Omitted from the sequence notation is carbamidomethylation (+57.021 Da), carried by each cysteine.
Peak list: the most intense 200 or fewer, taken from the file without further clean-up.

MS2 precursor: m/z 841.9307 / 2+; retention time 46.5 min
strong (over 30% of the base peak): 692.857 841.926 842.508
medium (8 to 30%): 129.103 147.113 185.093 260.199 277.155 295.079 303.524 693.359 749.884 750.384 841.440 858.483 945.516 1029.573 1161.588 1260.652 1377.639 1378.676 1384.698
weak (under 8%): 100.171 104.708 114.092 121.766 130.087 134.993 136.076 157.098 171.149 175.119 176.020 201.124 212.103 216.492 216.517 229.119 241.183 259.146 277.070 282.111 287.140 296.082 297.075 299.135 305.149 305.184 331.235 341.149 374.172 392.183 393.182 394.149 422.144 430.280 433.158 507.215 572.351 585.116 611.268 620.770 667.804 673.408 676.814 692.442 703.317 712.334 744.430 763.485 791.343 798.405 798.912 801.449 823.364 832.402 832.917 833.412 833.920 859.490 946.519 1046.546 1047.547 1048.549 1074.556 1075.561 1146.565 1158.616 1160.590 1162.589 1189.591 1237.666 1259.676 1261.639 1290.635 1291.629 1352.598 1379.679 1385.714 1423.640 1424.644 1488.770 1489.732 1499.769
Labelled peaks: y1 147.113 | y2 260.199 | y3 331.235 | y6 692.442 | y7 763.485 | y9 1029.573 | y10 1158.616 | y12 1384.698 | y12(2+) 692.857 | y13(2+) 749.884 | y14(2+) 798.405 | b2 185.093 | b3 299.135 | b7 791.343 | b12 1352.598 | b12(2+) 676.814 | b13 1423.640 | b13(2+) 712.334 | y1-H2O 129.103 | y1-NH3 130.087 | b3-NH3 282.111 | b5-H2O 507.215 | b11-H2O(2+) 611.268 | b12-H2O(2+) 667.804 | b13-H2O(2+) 703.317 | a2 157.098 | prec-H2O(2+) 832.917 | prec-NH3(2+) 833.412 | prec(2+) 841.926 | internal NPE 341.149 | y12(2+) isotope 693.359 | y13(2+) isotope 750.384 | y14(2+) isotope 798.912 | prec-NH3(2+) isotope 833.920 | y12 isotope 1385.714 | b13 isotope 1424.644
Candidate peptides:
1) SPNPEEHEAFTLAIK	fairly confident, 90%
Mods: none
Elemental formula: C75H115N19O25
Precursor error: +9.3 ppm
Intensity explained: 42%
Backbone bonds with an ion: 11 of 14
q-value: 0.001
Source protein: Phosphoglucomutase (KB449_35455, A0ABT6TUQ0)
Residues: 277-291
Precursor neutral mass: 1681.847 Da
Order not fixed by the main ion series: P4-E5, F10-L12

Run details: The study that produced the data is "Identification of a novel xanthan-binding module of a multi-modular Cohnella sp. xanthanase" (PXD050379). Taxon: Cohnella sp. Experimental condition: strain: 56 VKM B-36720; genome: JAZDQE000000000; material: culture supernatant (secretome); extract: in-gel tryptic digest. Cleaved with trypsin. Acquisition: HCD on Q Exactive HF.